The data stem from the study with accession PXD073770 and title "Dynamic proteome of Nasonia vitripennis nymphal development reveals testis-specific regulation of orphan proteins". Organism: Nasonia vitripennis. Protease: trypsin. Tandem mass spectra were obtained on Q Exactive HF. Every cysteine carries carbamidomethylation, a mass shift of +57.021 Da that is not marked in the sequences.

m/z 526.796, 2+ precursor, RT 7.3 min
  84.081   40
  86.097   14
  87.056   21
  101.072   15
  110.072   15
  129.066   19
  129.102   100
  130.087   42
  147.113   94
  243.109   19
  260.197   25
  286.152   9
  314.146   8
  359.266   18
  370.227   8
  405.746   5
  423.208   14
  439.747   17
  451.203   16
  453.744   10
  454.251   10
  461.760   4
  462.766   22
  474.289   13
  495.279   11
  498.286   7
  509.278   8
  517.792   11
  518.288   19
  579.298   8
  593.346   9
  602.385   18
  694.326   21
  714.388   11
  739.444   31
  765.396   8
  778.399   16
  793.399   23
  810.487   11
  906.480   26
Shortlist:
- GANAHKDVLK [0.99]
Mods: none; Matched intensity: 90%; Bonds covered: 9 of 9; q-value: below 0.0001; From protein: Trifunctional purine biosynthetic protein adenosine-3 (A0A7M7G3M4); Protein positions: 926-935; Protein's organism: Nasonia vitripennis; Residues whose order the peaks leave open: none
Labelled peaks:
- 129.102: y_1-H2O
- 147.113: y_1
- 130.087: y_1-NH3
- 84.081: imm. K-NH3
- 739.444: y_6
- 906.480: b_9
- 260.197: y_2
- 793.399: b_8
- 462.766: y_8++
- 694.326: b_7
- 87.056: imm. N
- 243.109: b_3
- 129.066: b_2
- 518.288: p-NH3++
- 359.266: y_3
- 602.385: y_5
- 451.203: b_5
- 101.072: a_2
- 110.072: imm. H
- 423.208: a_5
- 86.097: imm. L/I
- 474.289: y_4
- 517.792: p-H2O++
- 810.487: y_7
- 454.251: y_8-NH3++
- 453.744: b_9++
- 286.152: a_4
- 765.396: a_8
- 314.146: b_4
- 579.298: b_6
- 370.227: y_6++
- 498.286: y_9++
- 405.746: y_7++